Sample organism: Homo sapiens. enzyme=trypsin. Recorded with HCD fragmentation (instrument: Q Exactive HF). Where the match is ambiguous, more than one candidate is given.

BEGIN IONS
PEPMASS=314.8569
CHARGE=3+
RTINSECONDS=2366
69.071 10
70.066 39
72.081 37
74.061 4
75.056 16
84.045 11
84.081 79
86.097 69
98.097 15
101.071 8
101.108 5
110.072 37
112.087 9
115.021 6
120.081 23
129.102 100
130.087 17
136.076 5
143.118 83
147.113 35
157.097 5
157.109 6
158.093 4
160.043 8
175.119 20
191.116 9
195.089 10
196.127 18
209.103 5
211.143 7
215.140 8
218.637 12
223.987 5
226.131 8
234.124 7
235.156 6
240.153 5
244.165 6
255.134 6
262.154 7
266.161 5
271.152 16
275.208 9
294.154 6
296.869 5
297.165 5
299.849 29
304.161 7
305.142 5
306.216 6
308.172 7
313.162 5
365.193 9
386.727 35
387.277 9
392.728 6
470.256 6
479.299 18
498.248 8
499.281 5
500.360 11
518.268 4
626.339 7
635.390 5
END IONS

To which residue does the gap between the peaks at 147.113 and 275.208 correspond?
The separation is 128.095, consistent with lysine (K) at residue mass 128.095.

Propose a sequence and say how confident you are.
1. (+57.02)-IHGVGFKK	0.85
2. another sequence or form	0.15

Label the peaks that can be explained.
y1 = 147.113, y1^2+ = 74.061, y2 = 275.208, y4 = 479.299, y4^2+ = 240.153, y6 = 635.390, y7^2+ = 386.727, b2 = 308.172, b3 = 365.193, y1-18 = 129.102, y1-17 = 130.087, a1 = 143.118, HGV internal = 294.154, imm(V) = 72.081, imm(K-17) = 84.081, imm(L/I) = 86.097, imm(K) = 101.108, imm(H) = 110.072, imm(F) = 120.081

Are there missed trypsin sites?
1: after K7.

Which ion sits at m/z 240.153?
m/z 240.153 is labelled y4^2+, which refers to the last 4 residues (GFKK), charge 2+.